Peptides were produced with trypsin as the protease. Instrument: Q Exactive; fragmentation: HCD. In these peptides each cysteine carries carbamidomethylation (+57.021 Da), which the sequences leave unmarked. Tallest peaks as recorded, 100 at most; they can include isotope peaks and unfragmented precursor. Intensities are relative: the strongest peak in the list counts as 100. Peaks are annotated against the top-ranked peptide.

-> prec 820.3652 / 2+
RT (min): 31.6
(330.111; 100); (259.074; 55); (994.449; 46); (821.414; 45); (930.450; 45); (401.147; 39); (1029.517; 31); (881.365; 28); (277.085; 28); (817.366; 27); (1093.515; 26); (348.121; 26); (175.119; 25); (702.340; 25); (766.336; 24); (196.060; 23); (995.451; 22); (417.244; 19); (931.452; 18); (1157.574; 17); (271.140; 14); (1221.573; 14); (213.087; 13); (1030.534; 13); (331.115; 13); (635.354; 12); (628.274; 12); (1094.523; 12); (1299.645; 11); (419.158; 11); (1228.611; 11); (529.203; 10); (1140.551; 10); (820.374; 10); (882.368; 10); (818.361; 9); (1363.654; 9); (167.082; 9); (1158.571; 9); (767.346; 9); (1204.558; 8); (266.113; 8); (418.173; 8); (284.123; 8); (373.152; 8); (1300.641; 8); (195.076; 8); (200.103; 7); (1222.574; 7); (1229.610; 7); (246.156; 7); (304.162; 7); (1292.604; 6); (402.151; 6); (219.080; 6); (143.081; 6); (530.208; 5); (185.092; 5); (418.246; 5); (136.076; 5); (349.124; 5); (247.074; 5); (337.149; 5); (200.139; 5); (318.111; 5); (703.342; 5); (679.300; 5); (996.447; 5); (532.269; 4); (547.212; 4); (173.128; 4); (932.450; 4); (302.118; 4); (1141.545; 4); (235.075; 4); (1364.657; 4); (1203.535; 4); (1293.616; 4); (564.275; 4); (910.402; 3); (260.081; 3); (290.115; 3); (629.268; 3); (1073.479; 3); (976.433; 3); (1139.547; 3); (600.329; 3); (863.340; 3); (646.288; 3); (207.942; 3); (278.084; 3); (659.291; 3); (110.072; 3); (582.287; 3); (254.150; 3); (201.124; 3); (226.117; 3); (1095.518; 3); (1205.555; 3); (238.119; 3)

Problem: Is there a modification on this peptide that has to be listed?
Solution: Yes, as follows: oxidation on M2 and oxidation on M10.

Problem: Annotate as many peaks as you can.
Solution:
m/z 175.119: y1 +R
m/z 304.162: y2 +E
m/z 417.244: y3 +L
m/z 532.269: y4 +D
m/z 679.300: y5 +M(+15.99)
m/z 766.336: y6 +S
m/z 881.365: y7 +D
m/z 994.449: y8 +L
m/z 1093.515: y9 +V
m/z 1221.573: y10 +Q
m/z 1292.604: y11 +A
m/z 1363.654: y12 +A
m/z 277.085: b2 +EM(+15.99)
m/z 348.121: b3 +A
m/z 419.158: b4 +A
m/z 547.212: b5 +Q
m/z 646.288: b6 +V
m/z 702.340: y6-CH4SO
m/z 817.366: y7-CH4SO
m/z 930.450: y8-CH4SO
m/z 976.433: y8-H2O
m/z 1029.517: y9-CH4SO
m/z 1157.574: y10-CH4SO
m/z 1204.558: y10-NH3
m/z 1228.611: y11-CH4SO
m/z 1299.645: y12-CH4SO
m/z 213.087: b2-CH4SO
m/z 259.074: b2-H2O
m/z 284.123: b3-CH4SO
m/z 330.111: b3-H2O
m/z 401.147: b4-H2O
m/z 529.203: b5-H2O
m/z 582.287: b6-CH4SO
m/z 628.274: b6-H2O
m/z 143.081: int. AA
m/z 200.103: int. AQ
m/z 219.080: int. M(+15.99)A
m/z 235.075: int. SM(+15.99)
m/z 271.140: int. AAQ
m/z 290.115: int. M(+15.99)AA
m/z 418.173: int. M(+15.99)AAQ
m/z 331.115: b3-H2O iso1
m/z 349.124: b3 iso1
m/z 402.151: b4-H2O iso1
m/z 418.246: y3 iso1
m/z 530.208: b5-H2O iso1
m/z 703.342: y6-CH4SO iso1
m/z 767.346: y6 iso1
m/z 882.368: y7 iso1
m/z 931.452: y8-CH4SO iso1
m/z 932.450: y8-CH4SO iso2
m/z 995.451: y8 iso1
m/z 996.447: y8 iso2
m/z 1094.523: y9 iso1
m/z 1095.518: y9 iso2
m/z 1158.571: y10-CH4SO iso1
m/z 1205.555: y10-NH3 iso1
m/z 1222.574: y10 iso1
m/z 1229.610: y11-CH4SO iso1
m/z 1293.616: y11 iso1
m/z 1300.641: y12-CH4SO iso1
m/z 1364.657: y12 iso1

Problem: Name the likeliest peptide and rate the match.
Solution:
- EM(+15.99)AAQVLDSM(+15.99)DLER (confidence 90%)

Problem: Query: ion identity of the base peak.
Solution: For m/z 330.111, the assignment is b3-H2O: the first 3 residues (EMA), charge 1+ after loss of water.

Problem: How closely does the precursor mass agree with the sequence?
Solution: m/z calculated: 820.3687. Resulting error: -4.3 ppm.

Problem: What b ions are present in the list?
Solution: b2, b3, b4, b5 and b6.